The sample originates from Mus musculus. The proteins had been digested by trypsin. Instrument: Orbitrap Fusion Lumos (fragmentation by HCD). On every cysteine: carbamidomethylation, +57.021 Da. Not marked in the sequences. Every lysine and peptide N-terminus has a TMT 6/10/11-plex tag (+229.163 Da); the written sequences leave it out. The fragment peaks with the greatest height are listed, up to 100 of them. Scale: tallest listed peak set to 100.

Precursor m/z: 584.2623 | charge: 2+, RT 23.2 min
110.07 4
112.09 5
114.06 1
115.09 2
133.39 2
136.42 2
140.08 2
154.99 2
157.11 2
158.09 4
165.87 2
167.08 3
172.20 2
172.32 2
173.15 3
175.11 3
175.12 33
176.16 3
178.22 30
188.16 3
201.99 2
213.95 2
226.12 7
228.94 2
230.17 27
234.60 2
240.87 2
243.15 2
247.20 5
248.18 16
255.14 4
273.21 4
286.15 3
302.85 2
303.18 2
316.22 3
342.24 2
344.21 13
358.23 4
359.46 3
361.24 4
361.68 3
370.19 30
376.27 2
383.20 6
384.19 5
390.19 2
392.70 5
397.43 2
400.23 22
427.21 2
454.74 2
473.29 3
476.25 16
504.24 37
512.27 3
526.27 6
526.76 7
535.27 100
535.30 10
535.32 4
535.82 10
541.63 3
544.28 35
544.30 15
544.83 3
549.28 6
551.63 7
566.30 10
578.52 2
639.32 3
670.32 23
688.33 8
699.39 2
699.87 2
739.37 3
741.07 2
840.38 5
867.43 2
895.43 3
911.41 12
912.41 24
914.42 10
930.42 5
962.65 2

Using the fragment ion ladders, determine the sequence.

For the precursor at m/z 584.2623 in charge state 2+, the neutral mass is 1166.510 Da.

y series read C-terminus first; origin at water plus a proton (19.018):
y1 175.12: +156.10 = R
y2 303.18: +128.06 = Q
y3 400.23: +97.05 = P
Between the last y ion and the whole peptide (MH+): 767.29 = an unassigned stretch

For the b series, read from the N-terminus and start from a proton (1.007):
b1 344.21: +343.20 = N with the terminal +229.16
b2 504.24: +160.03 = C(+57.02)

b 504.24 plus y 400.23 differs from the neutral mass plus two protons by 264.05 = an unassigned stretch

Reading, N- to C-terminus: NC[gap 264.05]PQR (unresolved stretches are given as masses).

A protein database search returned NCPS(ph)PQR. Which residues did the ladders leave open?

- PS(ph): calculated 264.051, observed 264.05
Whole peptide: calculated 1166.511 Da, measured 1166.510.

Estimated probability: 99%
Assigned peaks: {"Imm-R-NH3": 112.09, "y1-H2O": 157.11, "y1-NH3": 158.09, "y1": 175.12, "internal-PQ": 226.12, "tag ion": 230.17, "y2-NH3": 286.15, "y2": 303.18, "a1": 316.22, "b1": 344.21, "y3-NH3": 383.20, "y3": 400.23, "a2": 476.25, "b2": 504.24, "precursor-H3PO4^2": 535.27, "y5-H3PO4": 566.30, "b4-H3PO4": 670.32, "b6-H3PO4": 895.43}